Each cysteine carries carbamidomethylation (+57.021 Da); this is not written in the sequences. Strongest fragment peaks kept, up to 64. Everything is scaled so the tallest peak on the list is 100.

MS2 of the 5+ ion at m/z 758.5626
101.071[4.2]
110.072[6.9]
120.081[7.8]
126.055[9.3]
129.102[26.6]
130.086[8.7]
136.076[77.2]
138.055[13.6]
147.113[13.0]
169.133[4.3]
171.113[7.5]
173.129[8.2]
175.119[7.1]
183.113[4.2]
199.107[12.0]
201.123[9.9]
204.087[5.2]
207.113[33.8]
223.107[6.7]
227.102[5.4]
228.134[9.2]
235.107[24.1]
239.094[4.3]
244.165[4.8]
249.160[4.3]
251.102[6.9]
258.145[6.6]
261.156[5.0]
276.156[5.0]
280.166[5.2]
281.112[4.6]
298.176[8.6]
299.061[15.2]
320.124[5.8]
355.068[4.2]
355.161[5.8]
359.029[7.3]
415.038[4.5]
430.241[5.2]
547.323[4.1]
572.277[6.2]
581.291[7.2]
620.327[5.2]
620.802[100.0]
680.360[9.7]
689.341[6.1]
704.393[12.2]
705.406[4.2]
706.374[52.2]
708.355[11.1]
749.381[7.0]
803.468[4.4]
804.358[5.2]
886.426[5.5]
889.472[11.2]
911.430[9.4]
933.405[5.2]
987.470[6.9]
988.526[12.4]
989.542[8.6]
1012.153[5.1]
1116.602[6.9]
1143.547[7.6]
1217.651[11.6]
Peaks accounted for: [(101.071, "imm(Q)"), (110.072, "imm(H)"), (129.102, "y1-18"), (130.086, "y1-17"), (136.076, "imm(Y)"), (147.113, "y1"), (207.113, "a2"), (235.107, "b2"), (258.145, "y2-18"), (276.156, "y2"), (355.161, "PEQ internal"), (620.327, "y6"), (804.358, "y14-17^2"), (886.426, "y8"), (911.430, "y23^3"), (987.470, "y9")]
Sequence: YAASSYLSLTPEQWKSHKSYSCQVTHEGSTVEK, 0.90
Modified residues: only the fixed ones | Elemental formula: C166H250N44O56S | Calculated mass: 3787.7788 Da | Error: -0.6 ppm | Backbone bonds with an ion: 7 of 32 | Protein: Immunoglobulin lambda constant 3 (IGLC3, P0DOY3) | Position in protein: 66-98 | Species: Homo sapiens | Measured neutral mass: 3787.777 Da

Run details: Sample source (organism): Homo sapiens. Recorded for this sample: material: peripheral blood mononuclear cells; treatment: inflammatory stimulation; extract: cytoplasmic protein fraction; method: Q Exactive, shotgun LC-MS/MS. Enzyme used for proteolysis: trypsin. Fragmentation mode: HCD.